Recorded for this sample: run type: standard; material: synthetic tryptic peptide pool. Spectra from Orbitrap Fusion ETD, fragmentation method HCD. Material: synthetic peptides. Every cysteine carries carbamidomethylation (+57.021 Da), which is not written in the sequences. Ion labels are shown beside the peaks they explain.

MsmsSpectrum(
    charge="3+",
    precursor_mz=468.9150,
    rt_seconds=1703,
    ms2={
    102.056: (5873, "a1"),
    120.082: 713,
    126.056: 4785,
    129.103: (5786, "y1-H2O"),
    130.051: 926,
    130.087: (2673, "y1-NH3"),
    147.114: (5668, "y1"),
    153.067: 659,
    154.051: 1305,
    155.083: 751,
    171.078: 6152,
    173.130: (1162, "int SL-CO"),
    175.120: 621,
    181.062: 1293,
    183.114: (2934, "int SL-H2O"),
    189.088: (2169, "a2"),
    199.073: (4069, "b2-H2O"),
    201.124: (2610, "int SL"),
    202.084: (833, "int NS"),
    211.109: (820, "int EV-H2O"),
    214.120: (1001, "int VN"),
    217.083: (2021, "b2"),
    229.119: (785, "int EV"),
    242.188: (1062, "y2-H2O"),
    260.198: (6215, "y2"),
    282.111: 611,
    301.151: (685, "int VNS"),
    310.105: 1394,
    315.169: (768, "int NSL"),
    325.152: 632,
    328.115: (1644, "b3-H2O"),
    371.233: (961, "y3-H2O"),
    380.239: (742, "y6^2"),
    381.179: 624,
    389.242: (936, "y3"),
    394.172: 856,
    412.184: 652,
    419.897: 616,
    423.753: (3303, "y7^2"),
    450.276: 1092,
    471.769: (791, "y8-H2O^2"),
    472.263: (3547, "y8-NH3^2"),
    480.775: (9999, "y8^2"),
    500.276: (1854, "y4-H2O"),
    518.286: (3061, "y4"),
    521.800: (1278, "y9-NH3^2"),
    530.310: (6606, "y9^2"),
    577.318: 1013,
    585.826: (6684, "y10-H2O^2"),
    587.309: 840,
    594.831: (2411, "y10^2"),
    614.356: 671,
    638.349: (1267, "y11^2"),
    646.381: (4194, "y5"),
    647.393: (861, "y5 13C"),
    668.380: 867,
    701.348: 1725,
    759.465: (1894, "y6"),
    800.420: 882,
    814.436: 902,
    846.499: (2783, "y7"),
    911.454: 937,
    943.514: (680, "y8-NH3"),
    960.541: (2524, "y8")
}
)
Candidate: ESEVNSLKEEIK - very strong
Theoretical neutral mass: 1403.7144 Da
Precursor error: +6.2 ppm
Matched intensity: 77%
Cleavages seen: 11 of 11
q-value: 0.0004
Measured neutral mass: 1403.723 Da